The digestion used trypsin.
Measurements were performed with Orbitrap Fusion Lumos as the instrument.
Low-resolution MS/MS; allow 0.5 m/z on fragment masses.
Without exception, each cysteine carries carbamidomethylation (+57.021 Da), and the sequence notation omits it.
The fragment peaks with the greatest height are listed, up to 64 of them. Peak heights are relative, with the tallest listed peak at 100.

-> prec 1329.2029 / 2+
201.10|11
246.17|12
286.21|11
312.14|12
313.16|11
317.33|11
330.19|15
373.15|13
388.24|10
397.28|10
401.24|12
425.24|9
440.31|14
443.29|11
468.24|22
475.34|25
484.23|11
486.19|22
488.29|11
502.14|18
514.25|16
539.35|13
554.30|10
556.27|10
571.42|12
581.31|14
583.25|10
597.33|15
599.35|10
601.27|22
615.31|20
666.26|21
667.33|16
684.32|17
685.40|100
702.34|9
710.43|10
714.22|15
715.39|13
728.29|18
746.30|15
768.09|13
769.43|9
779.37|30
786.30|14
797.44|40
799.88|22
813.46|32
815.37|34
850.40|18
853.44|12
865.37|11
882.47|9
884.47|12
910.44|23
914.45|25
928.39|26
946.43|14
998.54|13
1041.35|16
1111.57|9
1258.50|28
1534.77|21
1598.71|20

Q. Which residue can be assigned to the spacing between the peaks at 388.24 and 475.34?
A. The residue matching the gap of 87.10 is serine (S), residue mass 87.03.

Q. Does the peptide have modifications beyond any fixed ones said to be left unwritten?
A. Yes. Modification(s): oxidation on M14.

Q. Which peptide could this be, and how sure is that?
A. LSLGDLDTLMPQDM(+15.99)INAKPISAAVK [99%]

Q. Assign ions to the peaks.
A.
- y2 +VK, 246.17
- y4 +AA, 388.24
- y5 +S, 475.34
- y7 +PI, 685.40
- y8 +K, 813.46
- y9 +A, 884.47
- y10 +N, 998.54
- y11 +I, 1111.57
- y15, 1598.71
- y15 2+, 799.88
- y16 2+ +M, 865.37
- b2 +LS, 201.10
- b5 +LGD, 486.19
- b6 +L, 599.35
- b7 +D, 714.22
- b8 +T, 815.37
- b9 +L, 928.39
- b5-H2O, 468.24
- b6-H2O, 581.31
- b8-H2O, 797.44
- b9-H2O, 910.44
- a3, 286.21